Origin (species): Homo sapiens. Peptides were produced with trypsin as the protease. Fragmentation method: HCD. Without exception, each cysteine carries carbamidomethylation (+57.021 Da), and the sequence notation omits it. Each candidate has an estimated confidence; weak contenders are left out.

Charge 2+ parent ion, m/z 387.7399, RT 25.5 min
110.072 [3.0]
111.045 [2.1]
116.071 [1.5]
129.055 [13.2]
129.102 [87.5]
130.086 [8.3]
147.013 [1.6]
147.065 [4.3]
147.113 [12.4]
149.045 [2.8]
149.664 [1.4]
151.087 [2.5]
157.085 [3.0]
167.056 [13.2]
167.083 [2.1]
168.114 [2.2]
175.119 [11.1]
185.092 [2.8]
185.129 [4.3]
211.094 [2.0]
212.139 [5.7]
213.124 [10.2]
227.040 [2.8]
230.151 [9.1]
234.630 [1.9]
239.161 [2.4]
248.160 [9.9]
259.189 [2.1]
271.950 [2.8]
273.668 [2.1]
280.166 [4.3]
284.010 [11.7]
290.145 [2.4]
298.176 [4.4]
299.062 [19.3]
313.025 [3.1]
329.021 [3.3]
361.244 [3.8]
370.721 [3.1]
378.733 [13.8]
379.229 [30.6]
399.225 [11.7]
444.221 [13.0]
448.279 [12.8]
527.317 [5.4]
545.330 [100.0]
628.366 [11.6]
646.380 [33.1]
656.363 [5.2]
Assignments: y1 at 147.11, y2 at 248.16, y3 at 361.24, y4 at 448.28, y5 at 545.33, y6 at 646.38, b2 at 230.15, b5 at 527.32, b6 at 628.37, y1-H2O at 129.10, y1-NH3 at 130.09, b2-H2O at 212.14, b2-NH3 at 213.12, parent-H2O²⁺ at 378.73, parent-NH3²⁺ at 379.23, internal PS-H2O at 167.08, internal PS at 185.09, internal PSL-H2O at 280.17, internal PSL at 298.18, internal TPSL at 399.23
Likeliest peptide: KTPSLTK, probability 99%
Elemental formula: C34H63N9O11
Calculated mass: 773.4647 Da
Error: +0.7 ppm
Backbone bonds with an ion: 6 of 6
Protein: Baculoviral IAP repeat-containing protein 8 (BIRC8, Q96P09)
Protein positions: 97-103
Species: Homo sapiens
Precursor neutral mass: 773.465 Da
Order not fixed by the main ion series: none